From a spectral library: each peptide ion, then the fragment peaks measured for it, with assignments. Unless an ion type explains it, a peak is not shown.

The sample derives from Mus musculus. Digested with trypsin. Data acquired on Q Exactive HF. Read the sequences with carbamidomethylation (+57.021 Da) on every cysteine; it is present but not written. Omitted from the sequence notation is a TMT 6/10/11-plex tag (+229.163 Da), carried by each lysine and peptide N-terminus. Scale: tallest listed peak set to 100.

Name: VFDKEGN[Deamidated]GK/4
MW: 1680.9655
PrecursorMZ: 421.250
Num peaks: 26
102.0555 10 immonium E
120.0811 21 immonium F
145.0609 4 int. GN[Deamidated]-CO
173.0558 4 int. GN[Deamidated]
188.6416 2 y1^2
217.1525 2 y2^2
230.1703 100 whole tag
263.1028 2 int. FD
274.6661 2 y3^2
301.2438 10 a1
329.2386 26 b1
376.2759 31 y1
433.2975 38 y2
448.3130 3 a2
473.2930 2 int. DK
474.8001 23 b4^2
476.3079 18 b2
487.3076 2 int. KE
530.3145 3 b5-H2O^2
539.3209 4 b5^2
548.3250 8 y3
567.8337 1 b6^2
587.3353 2 y4-H2O
591.3347 28 b3
605.3461 7 y4
716.3801 1 y5-H2O
Estimated confidence: 0.99